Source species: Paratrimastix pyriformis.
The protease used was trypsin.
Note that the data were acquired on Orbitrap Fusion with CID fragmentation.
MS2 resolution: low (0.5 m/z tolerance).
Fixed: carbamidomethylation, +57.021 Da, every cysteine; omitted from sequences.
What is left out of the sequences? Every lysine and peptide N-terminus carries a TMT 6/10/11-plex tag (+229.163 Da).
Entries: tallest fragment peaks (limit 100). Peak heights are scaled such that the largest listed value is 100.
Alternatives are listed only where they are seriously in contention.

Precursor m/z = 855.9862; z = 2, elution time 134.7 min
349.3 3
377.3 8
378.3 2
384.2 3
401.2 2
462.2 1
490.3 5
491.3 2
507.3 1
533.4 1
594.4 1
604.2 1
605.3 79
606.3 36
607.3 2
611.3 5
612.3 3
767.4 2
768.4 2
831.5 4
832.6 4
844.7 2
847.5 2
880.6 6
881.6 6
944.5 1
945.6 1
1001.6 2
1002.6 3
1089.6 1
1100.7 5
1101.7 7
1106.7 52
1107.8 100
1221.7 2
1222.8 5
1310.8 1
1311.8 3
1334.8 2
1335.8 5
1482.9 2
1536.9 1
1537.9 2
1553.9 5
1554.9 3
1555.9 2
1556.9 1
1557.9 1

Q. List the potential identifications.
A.
1. FIDPELGVPLPER | firm

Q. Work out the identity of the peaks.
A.
349.3	a1
377.3	b1
378.3	b1 iso1
401.2	y3
490.3	b2
491.3	b2 iso1
605.3	b3
606.3	b3 iso1
611.3	y5
612.3	y5 iso1
767.4	y7
831.5	b5
880.6	y8
944.5	b6
1001.6	b7
1100.7	b8
1106.7	y10
1221.7	y11
1310.8	b10
1536.9	b12

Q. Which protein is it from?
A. Phosphatidylserine synthase (PAPYR_789, A0ABQ8UYB4), residues 113 to 125.

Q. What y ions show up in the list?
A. y3, y5, y7, y8, y10 and y11.

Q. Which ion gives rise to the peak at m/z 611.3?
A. mz=611.3; ion=y5; description=the last 5 residues (PLPER), charge 1+

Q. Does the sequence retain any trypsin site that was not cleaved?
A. No missed sites.